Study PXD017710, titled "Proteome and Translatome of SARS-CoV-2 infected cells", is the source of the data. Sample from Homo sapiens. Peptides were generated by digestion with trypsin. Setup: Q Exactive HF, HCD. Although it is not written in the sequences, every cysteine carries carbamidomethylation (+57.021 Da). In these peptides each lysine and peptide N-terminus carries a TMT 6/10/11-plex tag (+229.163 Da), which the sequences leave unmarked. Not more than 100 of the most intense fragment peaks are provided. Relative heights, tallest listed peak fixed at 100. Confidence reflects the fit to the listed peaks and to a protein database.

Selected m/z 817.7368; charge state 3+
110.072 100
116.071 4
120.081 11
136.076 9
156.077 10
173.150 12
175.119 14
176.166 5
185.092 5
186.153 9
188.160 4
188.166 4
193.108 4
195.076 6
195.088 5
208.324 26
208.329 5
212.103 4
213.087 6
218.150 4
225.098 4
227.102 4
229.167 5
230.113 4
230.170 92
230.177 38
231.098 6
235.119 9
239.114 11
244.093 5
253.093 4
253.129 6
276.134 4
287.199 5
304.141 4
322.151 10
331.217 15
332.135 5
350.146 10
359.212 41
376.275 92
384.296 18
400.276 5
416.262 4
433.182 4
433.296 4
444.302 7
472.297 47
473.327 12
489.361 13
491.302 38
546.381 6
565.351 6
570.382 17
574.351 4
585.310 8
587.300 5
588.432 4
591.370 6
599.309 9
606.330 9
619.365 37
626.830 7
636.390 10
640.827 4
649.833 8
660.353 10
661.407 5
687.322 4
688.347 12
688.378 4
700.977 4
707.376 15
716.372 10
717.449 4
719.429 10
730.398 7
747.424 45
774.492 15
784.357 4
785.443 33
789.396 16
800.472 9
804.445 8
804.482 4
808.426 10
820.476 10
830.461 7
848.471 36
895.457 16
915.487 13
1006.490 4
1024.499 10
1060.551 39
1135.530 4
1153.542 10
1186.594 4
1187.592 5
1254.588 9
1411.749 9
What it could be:
- ELFQTPDHTEESTTDDK (very strong, 99%)
Calculated monoisotopic mass: 2450.1855 Da | Error: +1.3 ppm | Backbone bonds with an ion: 15 of 16 | Species: Homo sapiens | Residues the ladder does not order: P6-D7
Interpreted peaks:
376.275 y1
491.302 y2
606.330 y3
707.376 y4
808.426 y5
895.457 y6
1024.499 y7
1153.542 y8
1254.588 y9
359.212 b1
472.297 b2
619.365 b3
747.424 b4
848.471 b5
1060.551 b7
599.309 b8^2
649.833 b9^2
1006.490 y7-H2O
1135.530 y8-H2O
687.322 y10-H2O^2
730.398 b4-NH3
830.461 b5-H2O
640.827 b9-H2O^2
331.217 a1
444.302 a2
591.370 a3
719.429 a4
820.476 a5
185.092 internal PD-CO
212.103 internal QT-H2O
213.087 internal PD
225.098 internal DH-CO
230.113 internal QT
231.098 internal TE
239.114 internal HT
253.093 internal DH
276.134 internal FQ
350.146 internal PDH
110.072 imm. H
120.081 imm. F
230.170 tag ion